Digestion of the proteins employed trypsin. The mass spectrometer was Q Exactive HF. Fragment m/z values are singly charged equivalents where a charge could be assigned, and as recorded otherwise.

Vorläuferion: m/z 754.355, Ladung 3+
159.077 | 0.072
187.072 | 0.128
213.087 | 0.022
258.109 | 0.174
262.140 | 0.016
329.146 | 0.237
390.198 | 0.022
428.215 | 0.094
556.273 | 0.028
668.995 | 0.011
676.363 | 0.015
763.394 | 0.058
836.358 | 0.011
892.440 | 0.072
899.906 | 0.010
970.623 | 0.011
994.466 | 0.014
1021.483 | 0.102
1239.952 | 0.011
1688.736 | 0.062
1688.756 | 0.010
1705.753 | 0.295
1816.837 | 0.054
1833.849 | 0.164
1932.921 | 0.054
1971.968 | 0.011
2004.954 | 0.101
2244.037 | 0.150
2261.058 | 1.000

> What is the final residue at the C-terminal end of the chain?
Lysine, written K.

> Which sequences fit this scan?
#1 DAAAVKPTENNEEESASKQDK, probability 99%

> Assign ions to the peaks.
2261.058	precursor
1705.753	y(15)
329.146	b(4)
258.109	b(3)
1833.849	y(16)
187.072	b(2)
1021.483	y(9)
428.215	b(5)
892.440	y(8)
159.077	a(2)
1688.736	y(15)-NH3
763.394	y(7)
1816.837	y(16)-NH3
1932.921	y(17)
556.273	b(11)^2
390.198	y(3)
262.140	y(2)
676.363	y(6)

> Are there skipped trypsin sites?
n = 1; after K18.

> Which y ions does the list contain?
y2, y3, y6, y7, y8, y9, y15, y16 and y17.